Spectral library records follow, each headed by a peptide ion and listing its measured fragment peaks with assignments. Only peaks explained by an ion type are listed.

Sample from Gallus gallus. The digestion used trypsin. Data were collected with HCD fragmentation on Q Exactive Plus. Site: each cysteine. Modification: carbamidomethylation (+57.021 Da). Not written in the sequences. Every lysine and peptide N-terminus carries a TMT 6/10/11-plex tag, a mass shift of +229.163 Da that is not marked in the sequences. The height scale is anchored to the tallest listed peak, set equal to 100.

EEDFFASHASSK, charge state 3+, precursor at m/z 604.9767
110.071 100 Imm-H
120.081 44 Imm-F
181.108 5 int(HA-CO)
197.103 4 int(SH-CO)
207.086 2 int(SH-H2O)
209.102 9 int(HA)
225.098 7 int(SH)
230.170 29 intact tag
296.135 3 int(ASH)
359.212 3 b1
370.715 4 y5-H2O++
376.275 25 y1
379.719 13 y5++
423.237 3 y6++
463.307 14 y2
488.250 3 b2
550.339 51 y3
587.773 4 b8-H2O++
596.775 3 b8++
598.972 3 prec-H2O+++
603.281 29 b3
603.367 3 y4-H2O
621.375 57 y4
632.295 2 b9++
750.348 39 b4
758.435 9 y5
845.462 5 y6
869.420 4 a5
897.415 23 b5
968.452 23 b6
1027.489 4 a7
1037.469 16 b7-H2O
1055.484 20 b7
How sure: high

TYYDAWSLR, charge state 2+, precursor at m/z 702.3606
112.087 7 Imm-R-NH3
136.075 13 Imm-Y
158.092 21 y1-NH3
159.091 40 Imm-W
173.128 14 int(SL-CO)
175.119 69 y1
201.123 14 int(SL)
230.170 58 intact tag
271.176 12 y2-NH3
288.202 6 y2
303.223 14 a1
331.217 26 b1
350.133 4 int(YDA)
358.206 10 y3-NH3
375.234 8 y3
442.163 9 int(YYD)
466.284 5 a2
494.282 15 b2
544.287 8 y4-NH3
614.340 4 y5-H2O
629.347 6 a3
632.350 100 y5
657.342 11 b3
693.355 14 prec-H2O++
747.377 6 y6
772.370 80 b4
815.412 5 a5
843.408 56 b5
910.440 11 y7
1001.494 10 a6
1029.476 11 b6
1073.502 23 y8
1116.509 13 b7
How sure: high